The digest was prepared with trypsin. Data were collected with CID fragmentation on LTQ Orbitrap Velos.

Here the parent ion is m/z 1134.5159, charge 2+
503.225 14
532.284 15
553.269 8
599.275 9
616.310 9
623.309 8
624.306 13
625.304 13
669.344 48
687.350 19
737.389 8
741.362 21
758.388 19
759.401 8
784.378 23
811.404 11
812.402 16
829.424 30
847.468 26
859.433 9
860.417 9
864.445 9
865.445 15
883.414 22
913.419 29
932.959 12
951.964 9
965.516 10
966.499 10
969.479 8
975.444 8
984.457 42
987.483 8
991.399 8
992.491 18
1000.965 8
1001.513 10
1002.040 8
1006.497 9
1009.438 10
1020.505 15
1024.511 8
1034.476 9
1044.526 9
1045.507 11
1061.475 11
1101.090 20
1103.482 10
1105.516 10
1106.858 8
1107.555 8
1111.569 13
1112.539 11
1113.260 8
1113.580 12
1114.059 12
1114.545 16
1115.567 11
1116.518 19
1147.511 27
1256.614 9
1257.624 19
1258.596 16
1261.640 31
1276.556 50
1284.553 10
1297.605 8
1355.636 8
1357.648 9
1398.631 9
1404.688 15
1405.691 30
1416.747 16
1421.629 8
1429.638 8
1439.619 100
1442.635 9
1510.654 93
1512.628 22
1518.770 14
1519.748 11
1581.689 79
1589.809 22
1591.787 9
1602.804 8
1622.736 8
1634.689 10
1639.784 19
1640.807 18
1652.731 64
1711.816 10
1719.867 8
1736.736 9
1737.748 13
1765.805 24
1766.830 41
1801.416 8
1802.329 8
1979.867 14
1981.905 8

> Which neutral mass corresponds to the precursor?
Neutral mass: 2267.017 Da; formula: (m/z − 1.00728) × 2.

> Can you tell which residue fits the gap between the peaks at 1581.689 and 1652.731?
The gap comes to 71.042. The residue that fits is alanine (A), residue mass 71.037.

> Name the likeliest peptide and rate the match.
SNMAVIAAAYQ(+0.98)YAQ(+0.98)DHGWAAK
Conf.: near certain
Other candidates: n/a

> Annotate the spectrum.
532.284  y5
669.344  y6
784.378  y7
913.419  y8
984.457  y9
1147.511  y10
1276.556  y11
1439.619  y12
1510.654  y13
1581.689  y14
1652.731  y15
1765.805  y16
883.414  y16^2
932.959  y17^2
503.225  b5
616.310  b6
687.350  b7
758.388  b8
829.424  b9
992.491  b10
1355.636  b13
1736.736  b16
1979.867  b18
1061.475  b20^2
1421.629  y12-H2O
599.275  b6-NH3
741.362  b8-NH3
811.404  b9-H2O
812.402  b9-NH3
975.444  b10-NH3
1737.748  b16 isotope

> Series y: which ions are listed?
y5, y6, y7, y8, y9, y10, y11, y12, y13, y14, y15, y16 and y17.

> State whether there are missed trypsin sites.
Missed cleavages: none.

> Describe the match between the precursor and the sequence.
Compared with the calculated m/z (1134.5231), the error amounts to -6.4 ppm.

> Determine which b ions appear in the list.
b5, b6, b7, b8, b9, b10, b13, b16, b18 and b20.